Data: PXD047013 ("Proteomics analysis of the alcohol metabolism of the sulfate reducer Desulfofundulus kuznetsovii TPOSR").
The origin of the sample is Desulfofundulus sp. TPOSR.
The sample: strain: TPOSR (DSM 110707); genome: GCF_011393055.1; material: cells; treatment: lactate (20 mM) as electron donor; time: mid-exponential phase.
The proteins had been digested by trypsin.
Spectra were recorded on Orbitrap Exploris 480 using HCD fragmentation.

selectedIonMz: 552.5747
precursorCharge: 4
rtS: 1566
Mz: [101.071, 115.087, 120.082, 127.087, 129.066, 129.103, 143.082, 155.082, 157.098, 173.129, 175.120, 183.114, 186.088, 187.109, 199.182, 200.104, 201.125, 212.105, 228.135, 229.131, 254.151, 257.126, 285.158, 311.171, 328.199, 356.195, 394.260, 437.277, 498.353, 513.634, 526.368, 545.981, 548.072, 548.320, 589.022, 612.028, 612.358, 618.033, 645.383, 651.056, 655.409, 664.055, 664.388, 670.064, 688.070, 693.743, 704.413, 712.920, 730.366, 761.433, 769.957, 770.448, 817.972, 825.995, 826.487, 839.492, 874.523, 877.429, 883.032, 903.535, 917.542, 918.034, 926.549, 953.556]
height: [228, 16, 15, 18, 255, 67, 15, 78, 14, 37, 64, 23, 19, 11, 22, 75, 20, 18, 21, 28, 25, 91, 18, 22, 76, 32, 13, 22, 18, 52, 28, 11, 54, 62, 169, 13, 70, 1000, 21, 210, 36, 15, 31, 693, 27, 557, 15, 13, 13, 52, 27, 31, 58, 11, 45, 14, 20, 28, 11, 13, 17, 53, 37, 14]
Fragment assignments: y1 = 175.120; y8++ = 526.368; y9+++ = 394.260; y10++ = 655.409; y10+++ = 437.277; y11++ = 712.920; y12+++ = 513.634; y13++ = 826.487; y14++ = 883.032; y14+++ = 589.022; y15++ = 926.549; y15+++ = 618.033; y16+++ = 651.056; y17+++ = 670.064; y18+++ = 693.743; b2 = 129.066; b3 = 200.104; b4 = 257.126; b5 = 356.195; y11-NH3++ = 704.413; y12-NH3++ = 761.433; y13-NH3++ = 817.972; y14-NH3++ = 874.523; y15-H2O++ = 917.542; y15-NH3++ = 918.034; a2 = 101.071; a4 = 229.131; a5 = 328.199; parent-H2O++++ = 548.072; parent-NH3++++ = 548.320; int AA-CO = 115.087; int GV-CO = 129.103; int AA = 143.082; int GV = 157.098; int SL-CO = 173.129; int SL-H2O = 183.114; int VS = 187.109; int SL = 201.125; int LN = 228.135
Plausible peptides:
  GAAGVSLLNDEERLKRPLIR, almost certain, 99%
Modifications: none | Formula: C95H167N31O29 | Mass error: +6.8 ppm | Matched intensity: 88% | Bonds covered: 12 of 19 | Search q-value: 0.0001 | Precursor neutral mass: 2206.270 Da